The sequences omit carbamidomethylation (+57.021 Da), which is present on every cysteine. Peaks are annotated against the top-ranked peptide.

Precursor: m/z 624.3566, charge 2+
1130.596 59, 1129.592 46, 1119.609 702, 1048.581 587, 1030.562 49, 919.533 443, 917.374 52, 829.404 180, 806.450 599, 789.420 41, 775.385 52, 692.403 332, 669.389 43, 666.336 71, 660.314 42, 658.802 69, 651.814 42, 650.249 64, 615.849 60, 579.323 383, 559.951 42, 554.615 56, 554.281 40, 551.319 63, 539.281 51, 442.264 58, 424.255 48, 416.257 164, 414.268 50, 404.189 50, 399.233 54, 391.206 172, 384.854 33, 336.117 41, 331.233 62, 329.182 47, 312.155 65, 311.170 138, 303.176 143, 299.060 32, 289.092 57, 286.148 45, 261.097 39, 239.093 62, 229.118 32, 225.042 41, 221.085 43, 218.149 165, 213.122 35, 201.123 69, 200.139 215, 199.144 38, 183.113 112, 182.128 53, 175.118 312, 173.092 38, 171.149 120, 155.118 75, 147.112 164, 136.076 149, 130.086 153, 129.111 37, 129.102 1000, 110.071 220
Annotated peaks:
- 175.12: y1+ +R
- 303.18: y2+ +Q
- 416.26: y3+ +L
- 579.32: y4+ +Y
- 692.40: y5+ +L
- 806.45: y6+ +N
- 919.53: y7+ +I
- 1048.58: y8+ +E
- 1119.61: y9+ +A
- 200.14: b2+ +KA
- 329.18: b3+ +E
- 442.26: b4+ +I
- 669.39: b6+ +NL
- 286.15: y2-NH3+
- 399.23: y3-NH3+
- 789.42: y6-NH3+
- 1030.56: y8-H2O+
- 182.13: b2-H2O+
- 183.11: b2-NH3+
- 311.17: b3-H2O+
- 312.16: b3-NH3+
- 424.26: b4-H2O+
- 539.28: b5-NH3+
- 414.27: a4+
- 615.85: precursor-NH3++
- 129.11: imm. R
- 136.08: imm. Y
Assignment: KAEINLYLQR
Est. probability: 99%
Modified residues: none; Precursor mass error: -3.8 ppm; Share of listed intensity explained: 58%; Backbone bonds with an ion: 9 of 9; Protein: Peptidyl-prolyl cis-trans isomerase FKBP7 (FKBP7, Q9Y680); Location: 167-176; Precursor neutral mass: 1246.699 Da

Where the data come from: Origin (species): Homo sapiens. Spectra were acquired by HCD fragmentation.